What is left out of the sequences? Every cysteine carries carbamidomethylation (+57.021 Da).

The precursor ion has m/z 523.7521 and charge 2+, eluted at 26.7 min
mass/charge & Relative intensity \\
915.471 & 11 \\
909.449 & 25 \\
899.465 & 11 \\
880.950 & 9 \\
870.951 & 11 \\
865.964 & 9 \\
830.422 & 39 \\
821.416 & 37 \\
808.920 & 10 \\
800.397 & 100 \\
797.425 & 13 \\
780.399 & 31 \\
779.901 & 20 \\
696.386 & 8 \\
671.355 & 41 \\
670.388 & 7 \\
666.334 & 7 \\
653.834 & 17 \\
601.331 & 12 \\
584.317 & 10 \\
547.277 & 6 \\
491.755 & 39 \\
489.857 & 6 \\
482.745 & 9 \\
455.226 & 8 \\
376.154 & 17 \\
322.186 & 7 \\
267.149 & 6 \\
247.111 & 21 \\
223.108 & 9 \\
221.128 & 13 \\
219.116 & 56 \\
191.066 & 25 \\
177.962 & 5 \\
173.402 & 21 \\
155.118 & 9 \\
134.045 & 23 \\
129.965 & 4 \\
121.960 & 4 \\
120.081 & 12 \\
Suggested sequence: M(ox)VESYVFR (prob. 0.99)
Modifications: oxidation on M1
Formula: C47H71N11O14S
Monoisotopic mass: 1045.4903 Da
Explained intensity: 43%
Bonds covered: 5 of 7
Protein match: DUF262 domain-containing protein (FEAC_28740, A0A0D8FQI6)
Position in protein: 362-369
Species: Ferrimicrobium acidiphilum
Neutral mass: 1045.490 Da
Peak assignments:
ion	m/z
y2	322.186
y4	584.317
y5	671.355
y6	800.397
y7	899.465
b2	247.111
b3	376.154
a2	219.116
parent-CH4SO 2+	491.755
imm(F)	120.081

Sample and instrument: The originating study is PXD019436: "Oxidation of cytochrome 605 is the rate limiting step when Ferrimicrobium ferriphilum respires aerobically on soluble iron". The sample under study is from Ferrimicrobium acidiphilum DSM 19497. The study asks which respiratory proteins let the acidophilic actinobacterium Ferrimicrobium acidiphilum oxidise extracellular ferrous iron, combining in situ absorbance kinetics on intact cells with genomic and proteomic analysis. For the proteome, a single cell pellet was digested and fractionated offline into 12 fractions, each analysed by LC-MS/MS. Experimental condition: strain: DSM 19497; material: cells. Digestion enzyme: trypsin. Fragmentation by HCD; spectra measured on Orbitrap Fusion.